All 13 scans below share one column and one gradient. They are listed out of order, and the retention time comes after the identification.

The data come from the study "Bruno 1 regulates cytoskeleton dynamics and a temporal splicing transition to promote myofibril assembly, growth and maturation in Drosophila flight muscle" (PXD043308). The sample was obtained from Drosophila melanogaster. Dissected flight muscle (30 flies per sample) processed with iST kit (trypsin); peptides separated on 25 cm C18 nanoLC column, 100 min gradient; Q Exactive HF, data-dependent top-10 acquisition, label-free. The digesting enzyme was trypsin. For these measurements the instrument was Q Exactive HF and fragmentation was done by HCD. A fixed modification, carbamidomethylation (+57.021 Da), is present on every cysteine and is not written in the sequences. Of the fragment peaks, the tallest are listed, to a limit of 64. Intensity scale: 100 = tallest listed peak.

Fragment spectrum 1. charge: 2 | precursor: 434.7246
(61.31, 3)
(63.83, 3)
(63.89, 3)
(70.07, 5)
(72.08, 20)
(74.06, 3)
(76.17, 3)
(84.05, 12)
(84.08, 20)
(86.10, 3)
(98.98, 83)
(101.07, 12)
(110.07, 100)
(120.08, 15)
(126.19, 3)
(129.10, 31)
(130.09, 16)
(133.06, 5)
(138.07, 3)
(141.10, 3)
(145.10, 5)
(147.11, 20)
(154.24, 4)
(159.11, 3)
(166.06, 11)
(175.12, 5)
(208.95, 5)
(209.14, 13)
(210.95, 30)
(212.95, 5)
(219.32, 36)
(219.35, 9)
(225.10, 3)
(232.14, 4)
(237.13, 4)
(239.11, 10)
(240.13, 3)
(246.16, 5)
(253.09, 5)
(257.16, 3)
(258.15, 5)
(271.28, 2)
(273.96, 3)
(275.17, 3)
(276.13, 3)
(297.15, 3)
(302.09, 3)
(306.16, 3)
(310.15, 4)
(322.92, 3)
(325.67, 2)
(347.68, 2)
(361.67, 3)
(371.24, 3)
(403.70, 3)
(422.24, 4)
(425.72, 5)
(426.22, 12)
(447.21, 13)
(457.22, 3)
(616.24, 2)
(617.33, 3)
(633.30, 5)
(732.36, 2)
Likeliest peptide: HTAHFQK
Reliability: confident
Competing matches: nothing close
Ions assigned:
| m/z | ion |
|---|---|
| 147.11 | y1 |
| 275.17 | y2 |
| 422.24 | y3 |
| 239.11 | b2 |
| 310.15 | b3 |
| 447.21 | b4 |
| 361.67 | b6++ |
| 129.10 | y1-H2O |
| 130.09 | y1-NH3 |
| 257.16 | y2-H2O |
| 258.15 | y2-NH3 |
| 425.72 | parent-H2O++ |
| 426.22 | parent-NH3++ |
| 457.22 | internal-TAHF |
| 74.06 | Imm-T |
| 84.05 | Imm-Q-NH3 |
| 84.08 | Imm-K-NH3 |
| 101.07 | Imm-Q |
| 110.07 | Imm-H |
| 120.08 | Imm-F |
tR = 15.5 min

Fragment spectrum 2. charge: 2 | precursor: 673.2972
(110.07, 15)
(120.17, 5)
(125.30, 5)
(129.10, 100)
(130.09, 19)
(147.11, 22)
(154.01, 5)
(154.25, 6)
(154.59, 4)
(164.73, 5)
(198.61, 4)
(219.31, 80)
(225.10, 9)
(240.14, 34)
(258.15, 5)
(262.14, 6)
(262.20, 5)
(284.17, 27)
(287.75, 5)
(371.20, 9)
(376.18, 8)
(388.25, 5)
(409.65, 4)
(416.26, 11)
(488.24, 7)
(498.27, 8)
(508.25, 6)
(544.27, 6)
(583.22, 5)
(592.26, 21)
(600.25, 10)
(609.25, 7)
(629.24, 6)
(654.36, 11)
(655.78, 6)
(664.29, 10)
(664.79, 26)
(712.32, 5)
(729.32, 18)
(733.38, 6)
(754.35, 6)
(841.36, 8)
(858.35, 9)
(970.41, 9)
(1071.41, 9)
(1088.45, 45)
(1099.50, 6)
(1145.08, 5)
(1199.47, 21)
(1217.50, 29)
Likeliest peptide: KETEEHSENDK
Reliability: confident
Competing matches: nothing close
Ions assigned:
| m/z | ion |
|---|---|
| 147.11 | y1 |
| 262.14 | y2 |
| 376.18 | y3 |
| 592.26 | y5 |
| 729.32 | y6 |
| 858.35 | y7 |
| 1088.45 | y9 |
| 1217.50 | y10 |
| 609.25 | y10++ |
| 258.15 | b2 |
| 488.24 | b4 |
| 754.35 | b6 |
| 841.36 | b7 |
| 970.41 | b8 |
| 1199.47 | b10 |
| 600.25 | b10++ |
| 129.10 | y1-H2O |
| 130.09 | y1-NH3 |
| 1071.41 | y9-NH3 |
| 240.14 | b2-H2O |
| 664.29 | parent-H2O++ |
| 664.79 | parent-NH3++ |
| 225.10 | internal-HS |
| 110.07 | Imm-H |
tR = 12.2 min

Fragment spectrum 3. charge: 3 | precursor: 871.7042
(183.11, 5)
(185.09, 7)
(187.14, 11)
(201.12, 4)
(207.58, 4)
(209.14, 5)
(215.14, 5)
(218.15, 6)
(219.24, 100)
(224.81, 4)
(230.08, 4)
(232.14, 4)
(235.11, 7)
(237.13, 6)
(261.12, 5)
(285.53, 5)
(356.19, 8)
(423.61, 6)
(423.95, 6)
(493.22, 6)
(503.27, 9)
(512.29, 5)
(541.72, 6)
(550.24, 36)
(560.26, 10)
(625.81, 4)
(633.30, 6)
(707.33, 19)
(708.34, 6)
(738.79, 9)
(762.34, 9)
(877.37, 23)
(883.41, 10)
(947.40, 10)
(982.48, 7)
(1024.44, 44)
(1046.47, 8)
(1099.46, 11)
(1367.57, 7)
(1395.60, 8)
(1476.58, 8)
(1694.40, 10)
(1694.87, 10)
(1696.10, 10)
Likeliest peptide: HVHADFYNDFDDLFDEDNWAK
Reliability: confident
Competing matches: nothing close
Ions assigned:
| m/z | ion |
|---|---|
| 218.15 | y2 |
| 633.30 | y5 |
| 762.34 | y6 |
| 877.37 | y7 |
| 1024.44 | y8 |
| 1367.57 | y11 |
| 237.13 | b2 |
| 560.26 | b5 |
| 707.33 | b6 |
| 1099.46 | b9 |
| 550.24 | b9++ |
| 1476.58 | b12 |
| 738.79 | b12++ |
| 201.12 | y2-NH3 |
| 356.19 | b3-H2O |
| 541.72 | b9-NH3++ |
| 209.14 | a2 |
| 230.08 | internal-ND |
tR = 72.5 min

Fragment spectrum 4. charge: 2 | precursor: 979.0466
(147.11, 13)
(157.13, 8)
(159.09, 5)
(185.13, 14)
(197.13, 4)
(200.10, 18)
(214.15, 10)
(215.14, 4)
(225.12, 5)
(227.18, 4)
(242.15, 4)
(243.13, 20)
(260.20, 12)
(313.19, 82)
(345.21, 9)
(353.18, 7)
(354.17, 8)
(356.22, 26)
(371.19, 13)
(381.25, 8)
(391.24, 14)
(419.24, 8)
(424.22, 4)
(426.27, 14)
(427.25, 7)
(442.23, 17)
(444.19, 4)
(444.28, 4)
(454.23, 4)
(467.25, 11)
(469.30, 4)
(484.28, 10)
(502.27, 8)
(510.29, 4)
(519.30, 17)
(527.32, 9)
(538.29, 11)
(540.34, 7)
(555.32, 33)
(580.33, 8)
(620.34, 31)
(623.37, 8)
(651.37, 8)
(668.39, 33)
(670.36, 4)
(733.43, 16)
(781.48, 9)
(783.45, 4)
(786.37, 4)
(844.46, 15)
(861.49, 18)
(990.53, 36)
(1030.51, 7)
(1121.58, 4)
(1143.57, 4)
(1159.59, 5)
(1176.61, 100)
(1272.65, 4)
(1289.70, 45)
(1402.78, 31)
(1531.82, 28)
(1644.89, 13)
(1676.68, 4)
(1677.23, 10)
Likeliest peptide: IAQIELIWEQLTQMLK
Reliability: confident
Competing matches: nothing close
Ions assigned:
| m/z | ion |
|---|---|
| 147.11 | y1 |
| 260.20 | y2 |
| 391.24 | y3 |
| 519.30 | y4 |
| 620.34 | y5 |
| 733.43 | y6 |
| 861.49 | y7 |
| 990.53 | y8 |
| 1176.61 | y9 |
| 1289.70 | y10 |
| 1402.78 | y11 |
| 1531.82 | y12 |
| 1644.89 | y13 |
| 185.13 | b2 |
| 313.19 | b3 |
| 426.27 | b4 |
| 555.32 | b5 |
| 668.39 | b6 |
| 781.48 | b7 |
| 502.27 | y4-NH3 |
| 844.46 | y7-NH3 |
| 1159.59 | y9-NH3 |
| 538.29 | b5-NH3 |
| 651.37 | b6-NH3 |
| 157.13 | a2 |
| 527.32 | a5 |
| 197.13 | internal-LT-H2O |
| 200.10 | internal-AQ |
| 214.15 | internal-QI-CO |
| 215.14 | internal-LT |
| 225.12 | internal-IE-H2O |
| 227.18 | internal-LI |
| 242.15 | internal-QI |
| 243.13 | internal-IE |
| 353.18 | internal-QIE-H2O |
| 356.22 | internal-IEL |
| 371.19 | internal-QIE |
| 442.23 | internal-AQIE |
| 444.19 | internal-WEQ |
| 469.30 | internal-IELI |
| 484.28 | internal-QIEL |
| 159.09 | Imm-W |
tR = 96.4 min

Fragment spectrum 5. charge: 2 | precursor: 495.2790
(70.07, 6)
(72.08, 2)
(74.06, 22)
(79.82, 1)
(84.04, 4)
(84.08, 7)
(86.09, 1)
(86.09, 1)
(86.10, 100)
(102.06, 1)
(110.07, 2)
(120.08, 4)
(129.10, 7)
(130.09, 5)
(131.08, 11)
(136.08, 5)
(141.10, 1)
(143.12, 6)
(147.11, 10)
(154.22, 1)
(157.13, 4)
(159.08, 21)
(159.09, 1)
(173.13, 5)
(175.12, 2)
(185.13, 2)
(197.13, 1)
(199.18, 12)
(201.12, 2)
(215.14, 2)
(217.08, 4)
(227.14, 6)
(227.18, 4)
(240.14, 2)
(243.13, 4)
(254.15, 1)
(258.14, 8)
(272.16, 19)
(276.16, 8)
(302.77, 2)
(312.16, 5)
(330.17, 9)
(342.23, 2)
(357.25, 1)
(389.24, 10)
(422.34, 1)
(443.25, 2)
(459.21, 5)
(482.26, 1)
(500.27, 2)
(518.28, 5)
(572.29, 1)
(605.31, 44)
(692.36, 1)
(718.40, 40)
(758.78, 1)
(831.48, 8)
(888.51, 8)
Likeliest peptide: TGLISELEK
Reliability: confident
Competing matches: nothing close
Ions assigned:
| m/z | ion |
|---|---|
| 147.11 | y1 |
| 276.16 | y2 |
| 389.24 | y3 |
| 518.28 | y4 |
| 605.31 | y5 |
| 718.40 | y6 |
| 831.48 | y7 |
| 888.51 | y8 |
| 159.08 | b2 |
| 272.16 | b3 |
| 129.10 | y1-H2O |
| 130.09 | y1-NH3 |
| 258.14 | y2-H2O |
| 500.27 | y4-H2O |
| 254.15 | b3-H2O |
| 74.06 | a1 |
| 131.08 | a2 |
| 173.13 | internal-IS-CO |
| 199.18 | internal-LI-CO |
| 201.12 | internal-IS |
| 215.14 | internal-EL-CO |
| 217.08 | internal-SE |
| 227.18 | internal-LI |
| 243.13 | internal-EL |
| 312.16 | internal-ISE-H2O |
| 330.17 | internal-ISE |
| 443.25 | internal-LISE |
| 459.21 | internal-SELE |
| 84.04 | Imm-E-H2O |
| 84.08 | Imm-K-NH3 |
| 86.10 | Imm-L/I |
| 102.06 | Imm-E |
tR = 52.1 min

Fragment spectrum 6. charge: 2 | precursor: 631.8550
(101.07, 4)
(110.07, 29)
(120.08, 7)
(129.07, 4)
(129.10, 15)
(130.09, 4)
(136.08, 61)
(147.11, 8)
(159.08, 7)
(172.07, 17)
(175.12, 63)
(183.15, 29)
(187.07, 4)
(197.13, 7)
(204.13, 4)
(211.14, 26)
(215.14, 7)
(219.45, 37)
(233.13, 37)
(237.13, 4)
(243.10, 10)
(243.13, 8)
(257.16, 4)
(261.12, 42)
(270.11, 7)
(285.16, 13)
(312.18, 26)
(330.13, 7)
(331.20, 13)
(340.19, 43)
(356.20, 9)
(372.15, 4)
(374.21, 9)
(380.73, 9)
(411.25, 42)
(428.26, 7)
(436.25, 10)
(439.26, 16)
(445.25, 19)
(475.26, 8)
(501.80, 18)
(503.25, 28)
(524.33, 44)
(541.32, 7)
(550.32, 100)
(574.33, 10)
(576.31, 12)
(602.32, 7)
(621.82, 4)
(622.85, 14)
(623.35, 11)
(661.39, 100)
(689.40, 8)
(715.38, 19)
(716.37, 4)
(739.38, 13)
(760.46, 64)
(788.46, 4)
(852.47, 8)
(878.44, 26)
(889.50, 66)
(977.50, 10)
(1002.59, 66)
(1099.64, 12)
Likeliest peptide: YPLEVHIVHR
Reliability: confident
Competing matches: nothing close
Ions assigned:
| m/z | ion |
|---|---|
| 175.12 | y1 |
| 312.18 | y2 |
| 411.25 | y3 |
| 524.33 | y4 |
| 661.39 | y5 |
| 331.20 | y5++ |
| 760.46 | y6 |
| 380.73 | y6++ |
| 889.50 | y7 |
| 445.25 | y7++ |
| 1002.59 | y8 |
| 501.80 | y8++ |
| 1099.64 | y9 |
| 550.32 | y9++ |
| 261.12 | b2 |
| 374.21 | b3 |
| 503.25 | b4 |
| 602.32 | b5 |
| 739.38 | b6 |
| 852.47 | b7 |
| 436.25 | y7-H2O++ |
| 541.32 | y9-H2O++ |
| 356.20 | b3-H2O |
| 233.13 | a2 |
| 475.26 | a4 |
| 574.33 | a5 |
| 622.85 | parent-H2O++ |
| 623.35 | parent-NH3++ |
| 183.15 | internal-PL-CO |
| 211.14 | internal-PL |
| 215.14 | internal-LE-CO |
| 237.13 | internal-VH |
| 243.13 | internal-LE |
| 340.19 | internal-PLE |
| 439.26 | internal-PLEV |
| 576.31 | internal-PLEVH |
| 689.40 | internal-PLEVHI |
| 110.07 | Imm-H |
| 136.08 | Imm-Y |
tR = 44.5 min

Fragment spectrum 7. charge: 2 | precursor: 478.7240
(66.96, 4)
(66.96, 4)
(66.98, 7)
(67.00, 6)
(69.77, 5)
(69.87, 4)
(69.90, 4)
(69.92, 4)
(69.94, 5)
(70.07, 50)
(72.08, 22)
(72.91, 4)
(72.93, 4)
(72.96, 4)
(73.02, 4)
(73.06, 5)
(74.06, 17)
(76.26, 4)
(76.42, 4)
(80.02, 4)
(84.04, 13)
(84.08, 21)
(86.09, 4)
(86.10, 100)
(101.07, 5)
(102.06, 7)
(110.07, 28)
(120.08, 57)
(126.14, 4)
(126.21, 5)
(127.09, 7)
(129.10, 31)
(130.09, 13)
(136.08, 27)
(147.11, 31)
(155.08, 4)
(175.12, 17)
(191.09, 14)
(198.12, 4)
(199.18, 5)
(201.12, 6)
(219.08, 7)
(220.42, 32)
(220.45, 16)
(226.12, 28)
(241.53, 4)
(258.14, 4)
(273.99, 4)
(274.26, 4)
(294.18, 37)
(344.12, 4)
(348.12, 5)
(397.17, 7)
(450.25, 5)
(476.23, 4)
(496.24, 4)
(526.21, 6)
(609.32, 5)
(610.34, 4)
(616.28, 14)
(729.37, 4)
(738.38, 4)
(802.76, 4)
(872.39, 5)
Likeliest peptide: M[+15.9949]AELSDFK
Reliability: confident
Competing matches: nothing close
Ions assigned:
| m/z | ion |
|---|---|
| 147.11 | y1 |
| 294.18 | y2 |
| 496.24 | y4 |
| 609.32 | y5 |
| 738.38 | y6 |
| 219.08 | b2 |
| 348.12 | b3 |
| 129.10 | y1-H2O |
| 130.09 | y1-NH3 |
| 155.08 | b2-CH4SO |
| 191.09 | a2 |
| 84.04 | Imm-E-H2O |
| 84.08 | Imm-K-NH3 |
| 86.10 | Imm-L/I |
| 102.06 | Imm-E |
| 120.08 | Imm-F |
tR = 42.0 min

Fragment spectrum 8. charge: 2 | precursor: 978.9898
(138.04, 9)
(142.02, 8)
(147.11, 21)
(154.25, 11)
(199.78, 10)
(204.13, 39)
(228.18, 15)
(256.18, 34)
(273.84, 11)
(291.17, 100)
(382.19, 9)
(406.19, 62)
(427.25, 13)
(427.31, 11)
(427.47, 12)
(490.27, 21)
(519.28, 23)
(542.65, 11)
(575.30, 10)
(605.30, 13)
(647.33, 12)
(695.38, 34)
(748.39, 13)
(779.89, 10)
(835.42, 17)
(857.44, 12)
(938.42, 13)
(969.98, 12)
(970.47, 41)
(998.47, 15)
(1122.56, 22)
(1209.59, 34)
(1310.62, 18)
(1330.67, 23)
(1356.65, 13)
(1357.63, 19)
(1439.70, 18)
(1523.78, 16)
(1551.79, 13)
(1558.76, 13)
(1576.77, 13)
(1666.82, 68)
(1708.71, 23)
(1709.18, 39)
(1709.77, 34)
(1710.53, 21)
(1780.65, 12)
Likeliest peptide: RVPGGVEYTYSTQLDSGK
Reliability: confident
Competing matches: nothing close
Ions assigned:
| m/z | ion |
|---|---|
| 147.11 | y1 |
| 204.13 | y2 |
| 291.17 | y3 |
| 406.19 | y4 |
| 519.28 | y5 |
| 647.33 | y6 |
| 748.39 | y7 |
| 835.42 | y8 |
| 998.47 | y9 |
| 256.18 | b2 |
| 695.38 | b7 |
| 1122.56 | b10 |
| 1209.59 | b11 |
| 605.30 | b11++ |
| 1310.62 | b12 |
| 1551.79 | b14 |
| 1666.82 | b15 |
| 228.18 | a2 |
| 969.98 | parent-H2O++ |
| 970.47 | parent-NH3++ |
tR = 47.6 min

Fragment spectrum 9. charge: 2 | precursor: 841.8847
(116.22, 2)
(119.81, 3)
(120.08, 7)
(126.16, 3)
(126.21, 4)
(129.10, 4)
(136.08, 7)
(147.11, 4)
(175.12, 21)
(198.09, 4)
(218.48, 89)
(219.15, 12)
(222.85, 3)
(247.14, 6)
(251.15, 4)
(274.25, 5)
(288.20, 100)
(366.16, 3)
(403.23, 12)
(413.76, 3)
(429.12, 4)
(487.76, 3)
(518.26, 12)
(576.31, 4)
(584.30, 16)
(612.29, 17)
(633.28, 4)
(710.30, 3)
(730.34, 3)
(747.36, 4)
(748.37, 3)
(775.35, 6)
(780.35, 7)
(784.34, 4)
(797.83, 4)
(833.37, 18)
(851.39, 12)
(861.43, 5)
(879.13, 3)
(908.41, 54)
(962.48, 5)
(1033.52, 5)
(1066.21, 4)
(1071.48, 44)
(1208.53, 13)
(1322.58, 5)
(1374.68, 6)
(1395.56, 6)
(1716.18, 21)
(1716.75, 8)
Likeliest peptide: VFNNHYGAFDDDLR
Reliability: confident
Competing matches: nothing close
Ions assigned:
| m/z | ion |
|---|---|
| 175.12 | y1 |
| 288.20 | y2 |
| 403.23 | y3 |
| 518.26 | y4 |
| 633.28 | y5 |
| 780.35 | y6 |
| 851.39 | y7 |
| 908.41 | y8 |
| 1071.48 | y9 |
| 1208.53 | y10 |
| 1322.58 | y11 |
| 247.14 | b2 |
| 612.29 | b5 |
| 775.35 | b6 |
| 1395.56 | b12 |
| 710.30 | y12-NH3++ |
| 219.15 | a2 |
| 584.30 | a5 |
| 747.36 | a6 |
| 833.37 | parent-NH3++ |
| 120.08 | Imm-F |
| 136.08 | Imm-Y |
tR = 51.6 min

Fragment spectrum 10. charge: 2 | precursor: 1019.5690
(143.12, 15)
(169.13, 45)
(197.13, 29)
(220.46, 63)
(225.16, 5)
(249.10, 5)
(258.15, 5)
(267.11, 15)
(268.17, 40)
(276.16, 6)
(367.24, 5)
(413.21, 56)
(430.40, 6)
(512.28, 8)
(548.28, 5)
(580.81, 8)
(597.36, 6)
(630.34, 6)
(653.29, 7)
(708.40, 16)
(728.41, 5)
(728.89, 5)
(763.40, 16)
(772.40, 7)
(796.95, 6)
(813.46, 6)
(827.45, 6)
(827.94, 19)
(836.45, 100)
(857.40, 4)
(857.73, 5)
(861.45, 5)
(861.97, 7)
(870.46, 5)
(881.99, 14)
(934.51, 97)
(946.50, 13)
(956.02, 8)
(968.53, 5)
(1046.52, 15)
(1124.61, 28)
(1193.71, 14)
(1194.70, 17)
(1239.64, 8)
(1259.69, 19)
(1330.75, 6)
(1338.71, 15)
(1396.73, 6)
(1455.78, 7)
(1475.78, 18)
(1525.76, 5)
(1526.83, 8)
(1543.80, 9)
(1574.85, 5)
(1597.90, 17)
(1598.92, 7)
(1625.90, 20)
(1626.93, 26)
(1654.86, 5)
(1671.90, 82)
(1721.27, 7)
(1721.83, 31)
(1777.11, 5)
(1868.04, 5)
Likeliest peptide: GIPVPVHVDRPYPVVHEK
Reliability: confident
Competing matches: nothing close
Ions assigned:
| m/z | ion |
|---|---|
| 276.16 | y2 |
| 413.21 | y3 |
| 512.28 | y4 |
| 708.40 | y6 |
| 968.53 | y8 |
| 1124.61 | y9 |
| 1239.64 | y10 |
| 1338.71 | y11 |
| 1475.78 | y12 |
| 1574.85 | y13 |
| 1671.90 | y14 |
| 836.45 | y14++ |
| 1868.04 | y16 |
| 934.51 | y16++ |
| 268.17 | b3 |
| 367.24 | b4 |
| 1330.75 | b12 |
| 1526.83 | b14 |
| 1625.90 | b15 |
| 813.46 | b15++ |
| 881.99 | b16++ |
| 946.50 | b17++ |
| 258.15 | y2-H2O |
| 1654.86 | y14-NH3 |
| 827.45 | y14-H2O++ |
| 827.94 | y14-NH3++ |
| 143.12 | a2 |
| 169.13 | internal-PV-CO |
| 197.13 | internal-PV |
| 249.10 | internal-HE-H2O |
| 267.11 | internal-HE |
tR = 48.9 min

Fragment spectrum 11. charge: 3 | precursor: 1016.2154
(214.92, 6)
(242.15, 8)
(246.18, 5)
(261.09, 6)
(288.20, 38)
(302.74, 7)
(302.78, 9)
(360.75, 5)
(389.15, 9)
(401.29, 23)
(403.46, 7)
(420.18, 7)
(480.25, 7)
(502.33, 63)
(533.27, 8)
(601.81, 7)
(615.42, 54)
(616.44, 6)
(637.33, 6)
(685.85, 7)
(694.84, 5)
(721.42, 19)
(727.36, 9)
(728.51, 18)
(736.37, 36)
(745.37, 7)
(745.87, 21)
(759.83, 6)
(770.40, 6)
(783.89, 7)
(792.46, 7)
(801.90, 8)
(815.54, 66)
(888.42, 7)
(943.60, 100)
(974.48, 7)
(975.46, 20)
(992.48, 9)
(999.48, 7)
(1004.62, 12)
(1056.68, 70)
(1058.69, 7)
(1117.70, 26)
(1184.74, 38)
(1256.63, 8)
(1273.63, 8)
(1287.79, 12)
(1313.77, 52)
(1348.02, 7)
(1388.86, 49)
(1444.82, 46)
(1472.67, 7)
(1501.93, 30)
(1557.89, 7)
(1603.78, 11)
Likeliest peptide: QLQSHPDVSPLADTLMEQLQSIITILR
Reliability: confident
Competing matches: nothing close
Ions assigned:
| m/z | ion |
|---|---|
| 288.20 | y2 |
| 401.29 | y3 |
| 502.33 | y4 |
| 615.42 | y5 |
| 728.51 | y6 |
| 815.54 | y7 |
| 943.60 | y8 |
| 1056.68 | y9 |
| 1184.74 | y10 |
| 1313.77 | y11 |
| 1444.82 | y12 |
| 1557.89 | y13 |
| 242.15 | b2 |
| 992.48 | b9 |
| 601.81 | b11++ |
| 637.33 | b12++ |
| 694.84 | b13++ |
| 745.37 | b14++ |
| 801.90 | b15++ |
| 888.42 | b8-NH3 |
| 974.48 | b9-H2O |
| 975.46 | b9-NH3 |
| 1256.63 | b12-NH3 |
| 685.85 | b13-H2O++ |
| 736.37 | b14-H2O++ |
| 261.09 | internal-ME |
| 389.15 | internal-MEQ |
tR = 100.9 min

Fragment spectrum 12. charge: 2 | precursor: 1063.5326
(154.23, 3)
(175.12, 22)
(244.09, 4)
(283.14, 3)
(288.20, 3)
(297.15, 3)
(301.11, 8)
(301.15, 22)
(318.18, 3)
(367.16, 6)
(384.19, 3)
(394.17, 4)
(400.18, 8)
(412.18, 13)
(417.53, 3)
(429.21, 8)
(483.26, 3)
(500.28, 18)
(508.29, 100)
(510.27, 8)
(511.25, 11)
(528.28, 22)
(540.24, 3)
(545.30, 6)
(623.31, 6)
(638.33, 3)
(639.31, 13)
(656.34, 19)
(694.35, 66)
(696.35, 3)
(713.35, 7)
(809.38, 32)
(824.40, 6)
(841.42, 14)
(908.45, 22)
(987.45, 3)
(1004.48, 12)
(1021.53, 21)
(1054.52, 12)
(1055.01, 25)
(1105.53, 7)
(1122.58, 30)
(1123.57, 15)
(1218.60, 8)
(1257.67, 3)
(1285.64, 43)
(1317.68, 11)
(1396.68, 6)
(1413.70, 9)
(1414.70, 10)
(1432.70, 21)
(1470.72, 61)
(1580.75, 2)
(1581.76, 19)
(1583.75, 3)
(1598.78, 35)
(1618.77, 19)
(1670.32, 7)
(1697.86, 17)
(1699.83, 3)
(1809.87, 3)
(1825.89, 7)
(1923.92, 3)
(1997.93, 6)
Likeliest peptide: KGDQVQGQYTLVDADGYLR
Reliability: confident
Competing matches: nothing close
Ions assigned:
| m/z | ion |
|---|---|
| 175.12 | y1 |
| 288.20 | y2 |
| 508.29 | y4 |
| 623.31 | y5 |
| 694.35 | y6 |
| 809.38 | y7 |
| 908.45 | y8 |
| 1021.53 | y9 |
| 1122.58 | y10 |
| 1285.64 | y11 |
| 1413.70 | y12 |
| 1470.72 | y13 |
| 1598.78 | y14 |
| 1697.86 | y15 |
| 1825.89 | y16 |
| 301.15 | b3 |
| 429.21 | b4 |
| 528.28 | b5 |
| 656.34 | b6 |
| 713.35 | b7 |
| 841.42 | b8 |
| 1004.48 | b9 |
| 1105.53 | b10 |
| 1218.60 | b11 |
| 1317.68 | b12 |
| 1432.70 | b13 |
| 1618.77 | b15 |
| 1396.68 | y12-NH3 |
| 1581.76 | y14-NH3 |
| 1923.92 | y17-NH3 |
| 283.14 | b3-H2O |
| 412.18 | b4-NH3 |
| 510.27 | b5-H2O |
| 511.25 | b5-NH3 |
| 638.33 | b6-H2O |
| 639.31 | b6-NH3 |
| 824.40 | b8-NH3 |
| 987.45 | b9-NH3 |
| 1414.70 | b13-H2O |
| 500.28 | a5 |
| 1054.52 | parent-H2O++ |
| 1055.01 | parent-NH3++ |
| 244.09 | internal-DQ |
| 301.11 | internal-GDQ |
| 400.18 | internal-GDQV |
tR = 56.5 min

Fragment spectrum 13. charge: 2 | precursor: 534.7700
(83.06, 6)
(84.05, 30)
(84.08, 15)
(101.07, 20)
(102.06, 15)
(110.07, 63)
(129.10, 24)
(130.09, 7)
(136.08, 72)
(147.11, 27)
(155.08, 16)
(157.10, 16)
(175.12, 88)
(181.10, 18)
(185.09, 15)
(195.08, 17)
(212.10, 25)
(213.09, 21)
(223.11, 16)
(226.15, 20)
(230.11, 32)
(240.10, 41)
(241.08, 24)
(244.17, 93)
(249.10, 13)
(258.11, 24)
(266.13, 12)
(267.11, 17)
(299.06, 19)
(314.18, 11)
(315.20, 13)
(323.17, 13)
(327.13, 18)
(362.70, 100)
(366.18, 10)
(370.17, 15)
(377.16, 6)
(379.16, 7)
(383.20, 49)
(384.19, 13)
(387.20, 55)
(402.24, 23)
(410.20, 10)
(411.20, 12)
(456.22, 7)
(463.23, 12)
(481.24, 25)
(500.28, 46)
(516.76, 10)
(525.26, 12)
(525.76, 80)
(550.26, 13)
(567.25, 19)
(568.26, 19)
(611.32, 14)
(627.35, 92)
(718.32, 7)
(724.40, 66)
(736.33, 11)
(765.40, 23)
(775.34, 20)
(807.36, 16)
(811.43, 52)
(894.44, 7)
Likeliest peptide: QESPPQSAPK
Reliability: confident
Competing matches: nothing close
Ions assigned:
| m/z | ion |
|---|---|
| 147.11 | y1 |
| 244.17 | y2 |
| 315.20 | y3 |
| 402.24 | y4 |
| 627.35 | y6 |
| 314.18 | y6++ |
| 724.40 | y7 |
| 362.70 | y7++ |
| 811.43 | y8 |
| 258.11 | b2 |
| 129.10 | y1-H2O |
| 130.09 | y1-NH3 |
| 226.15 | y2-H2O |
| 240.10 | b2-H2O |
| 241.08 | b2-NH3 |
| 327.13 | b3-H2O |
| 736.33 | b7-H2O |
| 807.36 | b8-H2O |
| 101.07 | a1 |
| 230.11 | a2 |
| 525.76 | parent-H2O++ |
| 157.10 | internal-SP-CO |
| 185.09 | internal-SP |
| 323.17 | internal-PPQ |
| 410.20 | internal-SPPQ |
| 481.24 | internal-PPQSA |
| 84.05 | Imm-E-H2O |
| 84.08 | Imm-K-NH3 |
| 102.06 | Imm-E |
tR = 22.0 min